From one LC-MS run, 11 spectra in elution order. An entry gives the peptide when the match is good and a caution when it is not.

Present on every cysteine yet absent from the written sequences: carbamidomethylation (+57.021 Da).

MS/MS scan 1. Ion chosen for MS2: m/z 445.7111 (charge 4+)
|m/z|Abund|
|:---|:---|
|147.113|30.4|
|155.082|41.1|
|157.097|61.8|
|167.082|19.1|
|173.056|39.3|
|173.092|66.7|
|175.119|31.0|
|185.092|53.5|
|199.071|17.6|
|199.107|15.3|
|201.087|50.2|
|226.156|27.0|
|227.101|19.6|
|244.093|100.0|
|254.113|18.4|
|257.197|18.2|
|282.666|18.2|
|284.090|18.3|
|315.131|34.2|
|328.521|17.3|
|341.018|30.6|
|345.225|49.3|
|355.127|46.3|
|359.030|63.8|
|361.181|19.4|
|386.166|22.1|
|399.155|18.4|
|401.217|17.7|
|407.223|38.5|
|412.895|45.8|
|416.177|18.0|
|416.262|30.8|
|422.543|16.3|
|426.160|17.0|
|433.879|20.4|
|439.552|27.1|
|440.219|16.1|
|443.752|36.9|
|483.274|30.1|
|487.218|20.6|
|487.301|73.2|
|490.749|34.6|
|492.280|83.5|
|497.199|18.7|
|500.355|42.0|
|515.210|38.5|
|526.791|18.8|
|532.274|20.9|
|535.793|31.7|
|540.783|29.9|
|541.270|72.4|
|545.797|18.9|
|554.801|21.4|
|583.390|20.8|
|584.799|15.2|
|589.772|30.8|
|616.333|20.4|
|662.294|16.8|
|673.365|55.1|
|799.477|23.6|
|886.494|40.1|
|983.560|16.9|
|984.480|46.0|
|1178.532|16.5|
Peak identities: 147.113 [y1]; 173.092 [a2]; 201.087 [b2]; 244.093 [DGA internal]; 257.197 [y2-H2O]; 315.131 [DGAA internal]; 355.127 [b4-H2O]; 361.181 [y9+++]; 422.543 [y11+++]; 426.160 [b5-H2O]; 440.219 [y7-H2O++]; 443.752 [y8-H3PO4++]; 487.218 [a6]; 492.280 [y9-H3PO4++]; 497.199 [b6-H2O]; 500.355 [y4]; 515.210 [b6]; 535.793 [y10-H3PO4++]; 541.270 [y9++]; 583.390 [y5-H3PO4]; 886.494 [y8-H3PO4]; 983.560 [y9-H3PO4]; 984.480 [y8]
Likeliest peptide: AEDGAAPSPSSET[+79.9663]PKKK
Chance of being right: 90%
Alternatives: AEDGAAPSPSS[+79.9663]ETPKKK 10%
The doubt is over which residue is modified.
PTMs: phosphorylation on T13; Molecular formula: C71H119N20O31P; Calculated monoisotopic mass: 1778.8088 Da

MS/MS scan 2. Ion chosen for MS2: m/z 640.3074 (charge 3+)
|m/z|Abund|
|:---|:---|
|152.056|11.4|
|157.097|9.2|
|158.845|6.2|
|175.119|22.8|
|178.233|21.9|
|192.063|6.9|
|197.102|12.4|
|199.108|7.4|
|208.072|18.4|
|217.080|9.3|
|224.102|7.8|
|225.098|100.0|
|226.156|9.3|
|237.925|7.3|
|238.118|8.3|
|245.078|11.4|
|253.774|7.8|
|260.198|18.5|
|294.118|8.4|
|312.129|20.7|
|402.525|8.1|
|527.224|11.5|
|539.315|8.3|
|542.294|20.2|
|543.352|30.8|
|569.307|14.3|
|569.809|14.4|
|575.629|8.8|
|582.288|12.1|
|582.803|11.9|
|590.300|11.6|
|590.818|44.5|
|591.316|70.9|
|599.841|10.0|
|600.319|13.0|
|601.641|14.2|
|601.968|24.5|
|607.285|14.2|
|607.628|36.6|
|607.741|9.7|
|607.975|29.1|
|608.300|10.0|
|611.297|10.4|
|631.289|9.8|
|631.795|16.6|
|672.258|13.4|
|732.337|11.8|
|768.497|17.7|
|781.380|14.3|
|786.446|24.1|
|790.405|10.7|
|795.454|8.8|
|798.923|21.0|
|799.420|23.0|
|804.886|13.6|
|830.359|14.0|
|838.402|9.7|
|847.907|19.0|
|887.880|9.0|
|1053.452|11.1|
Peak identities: 197.102 [a2]; 225.098 [b2]; 260.198 [y2]; 294.118 [b3-H2O]; 312.129 [b3]; 527.224 [b5]; 543.352 [y5]; 611.297 [y16+++]; 768.497 [y7]; 781.380 [b15-H3PO4++]; 798.923 [y15-H3PO4++]; 799.420 [y15-H3PO4++ isotope]; 830.359 [b15++]; 847.907 [y15++]
Likeliest peptide: SHSSQNSQQS[+79.9663]PKPSVIK
Chance of being right: 70%
Alternatives: SHSS[+79.9663]QNSQQSPKPSVIK 10%
The doubt is over which residue is modified.

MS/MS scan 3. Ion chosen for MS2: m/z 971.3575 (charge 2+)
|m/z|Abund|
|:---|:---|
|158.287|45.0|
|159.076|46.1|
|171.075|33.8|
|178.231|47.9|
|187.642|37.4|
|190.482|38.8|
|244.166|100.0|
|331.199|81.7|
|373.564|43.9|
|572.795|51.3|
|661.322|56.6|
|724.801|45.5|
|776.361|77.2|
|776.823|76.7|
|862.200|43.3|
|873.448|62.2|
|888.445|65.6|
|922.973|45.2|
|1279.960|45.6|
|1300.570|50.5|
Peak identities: 159.076 [b2]; 244.166 [y2]; 331.199 [y3]; 661.322 [y6]; 888.445 [y8]
Likeliest peptide: SASS[+79.9663]DTS[+79.9663]EELNSQDSPK
Chance of being right: 20%
Alternatives: SASSDT[+79.9663]S[+79.9663]EELNSQDSPK 20%; SASS[+79.9663]DT[+79.9663]SEELNSQDSPK 10%; SAS[+79.9663]SDTS[+79.9663]EELNSQDSPK 10%
The doubt is over which residue is modified.

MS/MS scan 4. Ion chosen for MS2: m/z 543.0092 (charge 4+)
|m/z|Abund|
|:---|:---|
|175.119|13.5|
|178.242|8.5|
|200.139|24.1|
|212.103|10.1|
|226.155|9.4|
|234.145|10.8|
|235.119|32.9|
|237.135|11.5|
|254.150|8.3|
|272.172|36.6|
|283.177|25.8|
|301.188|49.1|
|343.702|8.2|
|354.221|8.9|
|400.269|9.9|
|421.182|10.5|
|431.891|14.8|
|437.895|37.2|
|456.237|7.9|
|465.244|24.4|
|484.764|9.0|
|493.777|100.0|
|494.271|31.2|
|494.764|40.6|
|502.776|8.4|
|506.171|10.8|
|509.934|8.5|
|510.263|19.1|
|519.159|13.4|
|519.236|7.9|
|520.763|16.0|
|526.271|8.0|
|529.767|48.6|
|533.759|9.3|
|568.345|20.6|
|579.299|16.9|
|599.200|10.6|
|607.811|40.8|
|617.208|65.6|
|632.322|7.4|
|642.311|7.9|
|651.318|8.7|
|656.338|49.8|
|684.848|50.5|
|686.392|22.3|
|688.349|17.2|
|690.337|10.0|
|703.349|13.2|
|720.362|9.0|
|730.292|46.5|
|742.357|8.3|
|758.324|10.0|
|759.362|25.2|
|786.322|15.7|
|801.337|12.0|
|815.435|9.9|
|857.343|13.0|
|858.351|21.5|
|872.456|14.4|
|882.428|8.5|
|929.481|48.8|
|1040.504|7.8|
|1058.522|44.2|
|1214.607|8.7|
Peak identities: 175.119 [y1]; 212.103 [GPG internal]; 226.155 [KP internal]; 235.119 [b2]; 254.150 [PGV internal]; 272.172 [y2]; 343.702 [y6++]; 400.269 [y3]; 437.895 [y13+++]; 456.237 [y9-H2O++]; 465.244 [y9++]; 519.236 [b5-H3PO4]; 520.763 [y10-H2O++]; 529.767 [y10++]; 579.299 [y11++]; 599.200 [b5-H2O]; 607.811 [y12++]; 617.208 [b5]; 632.322 [b6-H3PO4]; 656.338 [y13++]; 684.848 [y14++]; 686.392 [y6]; 703.349 [b7-H3PO4]; 720.362 [y15++]; 730.292 [b6]; 801.337 [b7]; 815.435 [y7]; 858.351 [b8]; 872.456 [y8]; 929.481 [y9]; 1040.504 [y10-H2O]; 1058.522 [y10]; 1214.607 [y12]
Likeliest peptide: HPS[+79.9663]SQLAGPGVEGGEGTQKPR
Chance of being right: 80%
Alternatives: HPSS[+79.9663]QLAGPGVEGGEGTQKPR 20%
The doubt is over which residue is modified.

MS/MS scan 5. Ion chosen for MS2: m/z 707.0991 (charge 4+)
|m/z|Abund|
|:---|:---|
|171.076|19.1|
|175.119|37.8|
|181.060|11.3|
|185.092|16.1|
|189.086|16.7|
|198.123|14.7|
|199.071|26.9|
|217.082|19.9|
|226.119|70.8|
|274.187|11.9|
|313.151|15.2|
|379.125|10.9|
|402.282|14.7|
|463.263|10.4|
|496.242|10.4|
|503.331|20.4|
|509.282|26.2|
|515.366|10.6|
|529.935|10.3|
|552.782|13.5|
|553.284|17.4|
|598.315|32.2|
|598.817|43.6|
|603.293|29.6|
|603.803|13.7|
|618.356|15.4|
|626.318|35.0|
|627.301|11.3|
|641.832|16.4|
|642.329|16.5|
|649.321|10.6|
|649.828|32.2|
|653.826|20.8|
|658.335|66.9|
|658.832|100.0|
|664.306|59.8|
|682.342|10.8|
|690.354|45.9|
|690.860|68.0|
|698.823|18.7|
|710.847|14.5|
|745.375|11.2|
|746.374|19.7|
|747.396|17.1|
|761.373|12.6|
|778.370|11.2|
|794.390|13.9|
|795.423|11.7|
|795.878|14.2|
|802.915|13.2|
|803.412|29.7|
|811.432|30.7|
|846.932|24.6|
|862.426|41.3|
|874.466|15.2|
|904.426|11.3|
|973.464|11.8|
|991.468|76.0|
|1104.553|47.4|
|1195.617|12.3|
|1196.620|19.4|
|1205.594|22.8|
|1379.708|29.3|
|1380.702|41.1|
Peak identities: 509.282 [y4]; 598.315 [y10++]; 598.817 [y10++ isotope]; 641.832 [y11++]; 642.329 [y11++ isotope]; 690.354 [y12++]; 690.860 [y12++ isotope]; 745.375 [y13-H2O++]; 794.390 [y14-NH3++]; 802.915 [y14++]; 811.432 [b8-H3PO4]; 1195.617 [y10]; 1379.708 [y12]; 1380.702 [y12 isotope]
Likeliest peptide: AVKDTLS[+79.9663]NPQSPQPSPYNSPKPQHK
Chance of being right: 40%
Alternatives: AVKDT[+79.9663]LSNPQSPQPSPYNSPKPQHK 30%; AVKDTLSNPQS[+79.9663]PQPSPYNSPKPQHK 20%
The doubt is over which residue is modified.

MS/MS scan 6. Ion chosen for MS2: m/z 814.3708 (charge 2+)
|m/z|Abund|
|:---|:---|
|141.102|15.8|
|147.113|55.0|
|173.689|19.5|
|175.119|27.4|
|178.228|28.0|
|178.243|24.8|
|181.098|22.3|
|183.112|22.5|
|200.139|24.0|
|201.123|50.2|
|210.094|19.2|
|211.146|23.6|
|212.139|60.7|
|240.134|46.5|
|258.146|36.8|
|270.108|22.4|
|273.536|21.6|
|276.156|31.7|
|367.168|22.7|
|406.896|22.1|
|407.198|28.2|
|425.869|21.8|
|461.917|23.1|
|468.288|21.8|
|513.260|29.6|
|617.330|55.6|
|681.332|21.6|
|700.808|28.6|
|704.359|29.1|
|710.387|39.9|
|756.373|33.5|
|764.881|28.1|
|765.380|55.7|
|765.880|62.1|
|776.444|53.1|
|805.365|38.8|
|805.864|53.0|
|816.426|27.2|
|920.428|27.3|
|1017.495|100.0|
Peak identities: 147.113 [y1]; 201.123 [a2]; 211.146 [PL internal]; 258.146 [y2-H2O]; 276.156 [y2]; 407.198 [y3]; 513.260 [b5-H3PO4]; 617.330 [y5]; 704.359 [y6]; 765.380 [prec-H3PO4++]; 765.880 [prec-H3PO4++ isotope]; 805.365 [prec-H2O++]; 805.864 [prec-NH3++]; 920.428 [y8]; 1017.495 [y9]
Likeliest peptide: EVKS[+79.9663]SPSESPLMEK
Chance of being right: 75%
Alternatives: EVKSS[+79.9663]PSESPLMEK 20%
The doubt is over which residue is modified.

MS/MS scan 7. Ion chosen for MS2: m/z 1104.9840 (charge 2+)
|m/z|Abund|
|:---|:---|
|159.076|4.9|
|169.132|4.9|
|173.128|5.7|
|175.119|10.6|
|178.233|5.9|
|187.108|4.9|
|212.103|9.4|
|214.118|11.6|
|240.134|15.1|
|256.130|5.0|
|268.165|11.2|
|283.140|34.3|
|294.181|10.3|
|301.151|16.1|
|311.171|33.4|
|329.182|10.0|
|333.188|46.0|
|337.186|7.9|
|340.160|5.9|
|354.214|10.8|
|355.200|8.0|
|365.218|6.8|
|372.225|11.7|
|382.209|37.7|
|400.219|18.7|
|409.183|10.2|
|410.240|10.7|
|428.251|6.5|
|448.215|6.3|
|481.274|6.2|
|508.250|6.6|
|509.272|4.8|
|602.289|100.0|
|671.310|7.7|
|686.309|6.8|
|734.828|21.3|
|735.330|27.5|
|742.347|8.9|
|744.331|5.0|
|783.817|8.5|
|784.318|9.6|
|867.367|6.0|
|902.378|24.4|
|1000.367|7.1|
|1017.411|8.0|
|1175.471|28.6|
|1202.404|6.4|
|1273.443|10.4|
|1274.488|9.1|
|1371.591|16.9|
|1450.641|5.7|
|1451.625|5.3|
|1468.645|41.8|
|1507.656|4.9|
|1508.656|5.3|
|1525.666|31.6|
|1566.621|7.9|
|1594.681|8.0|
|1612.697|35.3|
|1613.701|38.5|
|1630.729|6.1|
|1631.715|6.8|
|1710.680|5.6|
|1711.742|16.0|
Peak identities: 159.076 [AS internal]; 175.119 [y1]; 187.108 [SV internal]; 214.118 [b3]; 268.165 [PVA internal]; 283.140 [b4-H2O]; 294.181 [PPV internal]; 301.151 [b4]; 329.182 [AASV internal]; 333.188 [y3]; 355.200 [PVAS internal]; 365.218 [PPVA internal]; 372.225 [a5]; 382.209 [b5-H2O]; 400.219 [b5]; 448.215 [y4]; 481.274 [b6-H2O]; 602.289 [y6]; 671.310 [y7-H3PO4]; 734.828 [y15-H3PO4++]; 735.330 [y15-H3PO4++ isotope]; 742.347 [y8-H3PO4]; 783.817 [y15++]; 784.318 [y15++ isotope]; 902.378 [y9-H3PO4]; 1017.411 [y10-H3PO4]; 1175.471 [y12-H3PO4]; 1202.404 [y11]; 1273.443 [y12]; 1371.591 [y14-H3PO4]; 1468.645 [y15-H3PO4]; 1525.666 [y16-H3PO4]; 1566.621 [y15]; 1612.697 [y17-H3PO4]; 1613.701 [y17-H3PO4 isotope]; 1710.680 [y17]
Likeliest peptide: AAASVVSGPPVASDCAS[+79.9663]PGDSAR
Chance of being right: 99%
PTMs: phosphorylation on S17; Molecular formula: C86H142N27O37PS; Calculated monoisotopic mass: 2207.9518 Da

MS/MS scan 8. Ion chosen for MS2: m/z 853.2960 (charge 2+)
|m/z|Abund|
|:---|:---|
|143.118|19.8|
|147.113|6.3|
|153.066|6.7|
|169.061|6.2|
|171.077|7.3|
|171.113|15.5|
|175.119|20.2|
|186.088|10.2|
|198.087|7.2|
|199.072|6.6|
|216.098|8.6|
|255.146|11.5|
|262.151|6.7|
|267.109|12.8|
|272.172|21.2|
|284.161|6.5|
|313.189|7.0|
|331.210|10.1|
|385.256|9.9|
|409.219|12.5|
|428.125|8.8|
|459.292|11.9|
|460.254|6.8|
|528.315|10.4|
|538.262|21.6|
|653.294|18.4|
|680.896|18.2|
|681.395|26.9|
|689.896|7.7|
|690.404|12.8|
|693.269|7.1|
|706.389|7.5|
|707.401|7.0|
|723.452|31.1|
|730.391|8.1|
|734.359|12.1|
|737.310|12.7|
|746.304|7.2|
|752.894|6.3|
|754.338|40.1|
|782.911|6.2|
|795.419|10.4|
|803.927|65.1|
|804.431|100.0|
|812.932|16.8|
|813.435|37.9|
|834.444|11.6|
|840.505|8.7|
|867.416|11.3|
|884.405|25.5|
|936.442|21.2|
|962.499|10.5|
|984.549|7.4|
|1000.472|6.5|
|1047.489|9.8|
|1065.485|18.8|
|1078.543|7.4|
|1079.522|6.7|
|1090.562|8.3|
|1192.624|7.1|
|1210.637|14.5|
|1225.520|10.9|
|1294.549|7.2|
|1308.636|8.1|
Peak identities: 175.119 [y1]; 198.087 [b2-H2O]; 199.072 [b2-NH3]; 216.098 [b2]; 262.151 [y2]; 409.219 [y3]; 538.262 [y4]; 653.294 [y5]; 737.310 [y6-NH3]; 754.338 [y6]; 867.416 [y7]; 936.442 [y8-H3PO4]; 1065.485 [y9-H3PO4]; 1225.520 [y10-H3PO4]
Likeliest peptide: QSS[+79.9663]CES[+79.9663]ITDEFSR
Chance of being right: 95%
PTMs: phosphorylation on S3 and phosphorylation on S6; Molecular formula: C61H98N18O33P2S; Calculated monoisotopic mass: 1704.5740 Da

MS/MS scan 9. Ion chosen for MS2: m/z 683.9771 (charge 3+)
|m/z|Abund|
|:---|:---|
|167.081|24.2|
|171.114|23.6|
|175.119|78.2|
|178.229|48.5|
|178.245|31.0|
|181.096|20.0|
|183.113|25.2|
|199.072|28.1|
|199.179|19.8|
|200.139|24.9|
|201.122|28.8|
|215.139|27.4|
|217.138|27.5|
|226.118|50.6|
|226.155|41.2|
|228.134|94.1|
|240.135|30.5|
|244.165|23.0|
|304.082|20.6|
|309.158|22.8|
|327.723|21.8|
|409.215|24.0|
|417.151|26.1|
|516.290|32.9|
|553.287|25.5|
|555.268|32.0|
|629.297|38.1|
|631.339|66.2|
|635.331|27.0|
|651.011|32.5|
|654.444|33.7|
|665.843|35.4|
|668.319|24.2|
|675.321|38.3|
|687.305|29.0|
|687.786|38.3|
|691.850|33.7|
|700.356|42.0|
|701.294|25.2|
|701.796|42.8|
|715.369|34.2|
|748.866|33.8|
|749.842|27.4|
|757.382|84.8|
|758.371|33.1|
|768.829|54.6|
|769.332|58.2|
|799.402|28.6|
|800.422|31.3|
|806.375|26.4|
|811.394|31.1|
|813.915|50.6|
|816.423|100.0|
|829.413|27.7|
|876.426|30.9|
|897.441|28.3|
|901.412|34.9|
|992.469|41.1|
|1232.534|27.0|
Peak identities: 175.119 [y1]; 200.139 [a2]; 228.134 [b2]; 327.723 [y5++]; 516.290 [y8-H2O++]; 631.339 [y10++]; 654.444 [y5]; 665.843 [y11-H3PO4++]; 806.375 [y13-H3PO4++]
Likeliest peptide: LNINS[+79.9663]S[+79.9663]PDEHEPLLRR
Chance of being right: 90%
PTMs: phosphorylation on S5 and phosphorylation on S6; Molecular formula: C80H134N26O33P2; Calculated monoisotopic mass: 2048.9082 Da

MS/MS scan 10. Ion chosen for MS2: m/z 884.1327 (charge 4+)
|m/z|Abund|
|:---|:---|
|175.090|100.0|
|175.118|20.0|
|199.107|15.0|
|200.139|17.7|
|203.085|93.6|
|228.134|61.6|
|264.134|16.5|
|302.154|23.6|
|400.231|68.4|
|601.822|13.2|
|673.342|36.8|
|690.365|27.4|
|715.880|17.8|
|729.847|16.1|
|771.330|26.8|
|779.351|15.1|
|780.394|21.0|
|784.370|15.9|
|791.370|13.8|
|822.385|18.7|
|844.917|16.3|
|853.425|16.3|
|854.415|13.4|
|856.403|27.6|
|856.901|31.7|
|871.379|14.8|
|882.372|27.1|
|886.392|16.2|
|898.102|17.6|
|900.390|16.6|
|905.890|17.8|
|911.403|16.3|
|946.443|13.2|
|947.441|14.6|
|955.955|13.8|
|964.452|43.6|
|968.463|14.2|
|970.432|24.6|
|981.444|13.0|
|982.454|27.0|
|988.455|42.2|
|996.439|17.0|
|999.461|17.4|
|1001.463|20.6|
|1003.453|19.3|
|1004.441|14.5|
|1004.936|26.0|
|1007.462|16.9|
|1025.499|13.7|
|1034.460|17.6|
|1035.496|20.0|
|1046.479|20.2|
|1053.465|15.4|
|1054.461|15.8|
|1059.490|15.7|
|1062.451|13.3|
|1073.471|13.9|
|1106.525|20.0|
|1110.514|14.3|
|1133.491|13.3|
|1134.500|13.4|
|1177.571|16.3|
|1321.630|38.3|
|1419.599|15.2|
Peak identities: 175.090 [a2]; 175.118 [y1]; 203.085 [b2]; 302.154 [b3]; 400.231 [y3]; 673.342 [y6-H3PO4]; 729.847 [y14-H3PO4++]; 771.330 [y6]; 964.452 [y8-H3PO4]; 1004.441 [y19-H3PO4++]; 1004.936 [y19-H3PO4++ isotope]; 1035.496 [y9-H3PO4]; 1062.451 [y8]; 1073.471 [b10-H2O]; 1106.525 [y10-H3PO4]; 1133.491 [y9]; 1134.500 [y9 isotope]; 1177.571 [y11-H3PO4]; 1321.630 [y13-H3PO4]; 1419.599 [y13]
Likeliest peptide: AMVQVSDQTMHSIPTS[+79.9663]PSHGSAAAYQGFS[+79.9663]PQR
Chance of being right: 65%
Alternatives: AMVQVSDQTMHSIPT[+79.9663]SPSHGSAAAYQGFS[+79.9663]PQR 15%
The doubt is over which residue is modified.

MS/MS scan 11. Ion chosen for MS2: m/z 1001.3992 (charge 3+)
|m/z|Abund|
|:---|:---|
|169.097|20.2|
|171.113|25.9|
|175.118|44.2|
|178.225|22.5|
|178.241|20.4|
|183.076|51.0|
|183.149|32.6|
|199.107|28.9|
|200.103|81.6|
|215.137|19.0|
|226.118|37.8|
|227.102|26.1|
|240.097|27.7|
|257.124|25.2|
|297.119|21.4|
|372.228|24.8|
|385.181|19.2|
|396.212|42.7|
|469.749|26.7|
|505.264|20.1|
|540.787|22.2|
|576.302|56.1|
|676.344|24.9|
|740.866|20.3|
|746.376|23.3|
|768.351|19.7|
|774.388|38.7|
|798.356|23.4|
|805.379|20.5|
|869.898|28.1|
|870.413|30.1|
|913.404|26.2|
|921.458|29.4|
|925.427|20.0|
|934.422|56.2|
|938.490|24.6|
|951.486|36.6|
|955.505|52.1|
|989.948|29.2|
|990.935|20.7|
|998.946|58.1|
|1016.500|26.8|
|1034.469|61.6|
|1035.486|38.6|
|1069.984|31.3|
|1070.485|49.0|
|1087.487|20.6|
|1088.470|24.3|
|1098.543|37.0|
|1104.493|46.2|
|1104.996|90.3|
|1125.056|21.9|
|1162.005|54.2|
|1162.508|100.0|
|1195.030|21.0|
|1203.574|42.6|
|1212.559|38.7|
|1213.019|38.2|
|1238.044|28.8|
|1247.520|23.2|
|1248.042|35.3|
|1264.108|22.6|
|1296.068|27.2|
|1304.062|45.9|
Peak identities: 175.118 [y1]; 183.076 [b2-NH3]; 199.107 [PE-CO internal]; 200.103 [b2]; 227.102 [PE internal]; 297.119 [b3-NH3]; 396.212 [y6++]; 469.749 [y7++]; 505.264 [y8++]; 540.787 [y9++]; 576.302 [y10++]; 676.344 [y12++]; 740.866 [y13++]; 774.388 [y6-NH3]; 805.379 [y14++]; 869.898 [y15++]; 921.458 [y7-NH3]; 925.427 [y16-H2O++]; 934.422 [y16++]; 938.490 [y7]; 989.948 [y17-H2O++]; 998.946 [y17++]; 1034.469 [y18++]; 1069.984 [y19++]; 1070.485 [y19++ isotope]; 1104.493 [y20-H3PO4++]; 1104.996 [y20-H3PO4++ isotope]; 1162.005 [y21-H3PO4++]; 1162.508 [y21-H3PO4++ isotope]
Likeliest peptide: AQNS[+79.9663]TDS[+79.9663]AAEEEEEAEAAAFPEAYRR
Chance of being right: 75%
Alternatives: AQNST[+79.9663]DS[+79.9663]AAEEEEEAEAAAFPEAYRR 25%
The doubt is over which residue is modified.

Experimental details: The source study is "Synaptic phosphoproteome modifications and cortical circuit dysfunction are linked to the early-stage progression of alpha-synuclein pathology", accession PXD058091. Sample: Mus musculus. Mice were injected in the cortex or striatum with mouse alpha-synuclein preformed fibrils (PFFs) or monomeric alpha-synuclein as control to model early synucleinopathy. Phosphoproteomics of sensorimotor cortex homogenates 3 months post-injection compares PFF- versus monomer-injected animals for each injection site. Experimental condition: strain: C57; material: sensorimotor cortex homogenate; treatment: monomeric alpha-synuclein (control); time: 3 months post-injection; extract: phosphopeptide enrichment (PolyMAC). Cleaved with trypsin. Spectra from Orbitrap Fusion Lumos, fragmentation method HCD.